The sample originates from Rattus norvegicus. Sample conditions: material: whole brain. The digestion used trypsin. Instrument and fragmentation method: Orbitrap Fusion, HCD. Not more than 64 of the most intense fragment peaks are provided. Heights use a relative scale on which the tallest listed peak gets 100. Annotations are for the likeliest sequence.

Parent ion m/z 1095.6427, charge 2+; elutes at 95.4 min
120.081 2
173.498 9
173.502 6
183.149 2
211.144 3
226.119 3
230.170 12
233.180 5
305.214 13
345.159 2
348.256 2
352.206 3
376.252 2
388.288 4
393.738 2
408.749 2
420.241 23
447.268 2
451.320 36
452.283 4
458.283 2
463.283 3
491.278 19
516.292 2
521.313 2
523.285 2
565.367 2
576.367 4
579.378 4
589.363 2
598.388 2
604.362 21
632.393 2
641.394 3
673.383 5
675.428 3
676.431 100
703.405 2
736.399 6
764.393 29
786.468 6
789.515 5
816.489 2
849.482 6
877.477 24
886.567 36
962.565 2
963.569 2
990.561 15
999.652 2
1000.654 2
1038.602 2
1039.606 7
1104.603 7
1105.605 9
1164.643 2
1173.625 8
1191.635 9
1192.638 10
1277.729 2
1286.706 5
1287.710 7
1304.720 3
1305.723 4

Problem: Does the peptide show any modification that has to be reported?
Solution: Yes, the peptide bears a TMTpro tag on the N-terminus, carbamidomethylation on C4 and a TMTpro tag on K14.

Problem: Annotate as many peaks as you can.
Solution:
451.320,y1+
579.378,y2+
676.431,y3+
789.515,y4+
886.567,y5+
999.652,y6+
420.241,b1+
491.278,b2+
604.362,b3+
764.393,b4+
877.477,b5+
990.561,b6+
1104.603,b7+
1191.635,b8+
1304.720,b9+
1173.625,b8-H2O+
1286.706,b9-H2O+
463.283,a2+
576.367,a3+
736.399,a4+
849.482,a5+
962.565,a6+
183.149,int. IP-CO
211.144,int. IP
226.119,int. PQ
345.159,int. ALC[Carbamidomethyl]
305.214,cleaved tag
963.569,a6+ isotope
1000.654,y6+ isotope
1105.605,b7+ isotope
1192.638,b8+ isotope
1287.710,b9-H2O+ isotope
1305.723,b9+ isotope

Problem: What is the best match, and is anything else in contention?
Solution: [TMTpro]-DALC[Carbamidomethyl]LINSIPLPQK[TMTpro] (secure, 99%)

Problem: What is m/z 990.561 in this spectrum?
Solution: Peak at m/z 990.561, assigned b6+: the first 6 residues (DALCLI), charge 1+.